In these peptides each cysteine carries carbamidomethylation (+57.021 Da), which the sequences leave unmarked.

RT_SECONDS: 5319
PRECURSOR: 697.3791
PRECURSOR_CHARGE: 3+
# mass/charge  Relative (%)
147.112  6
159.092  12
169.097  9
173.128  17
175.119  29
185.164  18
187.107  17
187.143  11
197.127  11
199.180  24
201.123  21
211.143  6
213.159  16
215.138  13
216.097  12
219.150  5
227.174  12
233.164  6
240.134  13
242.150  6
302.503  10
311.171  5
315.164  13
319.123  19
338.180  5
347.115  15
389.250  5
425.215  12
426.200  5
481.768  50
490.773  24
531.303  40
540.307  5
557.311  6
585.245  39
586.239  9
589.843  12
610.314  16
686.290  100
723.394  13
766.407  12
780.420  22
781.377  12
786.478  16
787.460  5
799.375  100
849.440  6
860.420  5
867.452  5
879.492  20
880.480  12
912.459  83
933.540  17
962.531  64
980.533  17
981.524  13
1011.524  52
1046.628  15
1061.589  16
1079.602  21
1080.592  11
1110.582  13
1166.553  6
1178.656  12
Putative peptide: IPVNDALGVTVVLLTCSYR [confident, 99%]
Modifications: only the fixed ones
Precursor mass error: -4.2 ppm
Matched intensity: 66%
Source protein: Histone chaperone asf1 (100123569, A0A7M7G9H2)
Protein positions: 84-102
Interpreted peaks: 173.13 (int(VT-CO)), 175.12 (y1), 185.16 (int(VL-CO)), 187.14 (int(LT-CO)), 197.13 (int(PV)), 199.18 (int(LL-CO)), 201.12 (int(VT)), 211.14 (b2), 213.16 (int(VL)), 215.14 (int(LT)), 227.17 (int(LL)), 242.15 (int(ALG)), 311.17 (int(PVN)), 338.18 (y2), 425.22 (y3), 585.25 (y4), 610.31 (b6), 686.29 (y5), 723.39 (b7), 780.42 (b8), 781.38 (y6-H2O), 799.38 (y6), 879.49 (b9), 912.46 (y7), 962.53 (b10-H2O), 980.53 (b10), 1011.52 (y8), 1061.59 (b11-H2O), 1079.60 (b11), 1110.58 (y9), 1178.66 (b12)

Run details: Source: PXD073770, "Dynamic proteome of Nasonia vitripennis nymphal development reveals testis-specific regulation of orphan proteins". Organism of origin: Nasonia vitripennis. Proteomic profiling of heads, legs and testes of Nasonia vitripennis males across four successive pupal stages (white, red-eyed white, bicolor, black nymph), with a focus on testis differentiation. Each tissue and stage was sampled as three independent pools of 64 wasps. Protein cleavage by trypsin. The data come from Q Exactive HF.